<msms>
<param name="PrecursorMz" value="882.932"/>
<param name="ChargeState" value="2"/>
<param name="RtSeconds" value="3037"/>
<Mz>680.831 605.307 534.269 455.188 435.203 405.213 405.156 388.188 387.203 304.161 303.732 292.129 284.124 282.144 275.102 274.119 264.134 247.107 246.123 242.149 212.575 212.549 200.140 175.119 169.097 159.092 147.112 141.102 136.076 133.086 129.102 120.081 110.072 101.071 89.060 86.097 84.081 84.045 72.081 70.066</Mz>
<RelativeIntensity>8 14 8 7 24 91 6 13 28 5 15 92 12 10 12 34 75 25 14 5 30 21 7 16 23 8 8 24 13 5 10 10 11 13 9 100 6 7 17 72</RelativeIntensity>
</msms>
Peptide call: QYLPADGNSTLAVMER, strong
Theoretical neutral mass: 1763.8512 Da
Explained intensity: 78%
Bond coverage: 7 of 15
Protein: Phosphoketolase (FTRO_0080320, A0A3F3H105)
Taxon: Fructobacillus tropaeoli
Precursor neutral mass: 1763.849 Da
Peak assignments: imm(P) (70.066), imm(V) (72.081), imm(E-H2O) (84.045), imm(L/I) (86.097), a1 (101.071), imm(Y) (136.076), int. PA-CO (141.102), int. PA (169.097), y1 (175.119), a2 (264.134), b2-H2O (274.119), b2-NH3 (275.102), int. PAD (284.124), b2 (292.129), y2 (304.161), b3-H2O (387.203), b3-NH3 (388.188), b3 (405.213), y3 (435.203), int. PADGN (455.188), y4 (534.269), y5 (605.307), y13(2+) (680.831)

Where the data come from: This sample is of Fructobacillus tropaeoli origin. Experimental condition: strain: CRL 2034; material: cell-free extract; medium: MRSf; time: 24 h growth; extract: size-exclusion chromatography selenium peak fraction, trypsin digest. Protease for the digest: trypsin. Fragmentation: HCD; instrument: Q Exactive HF.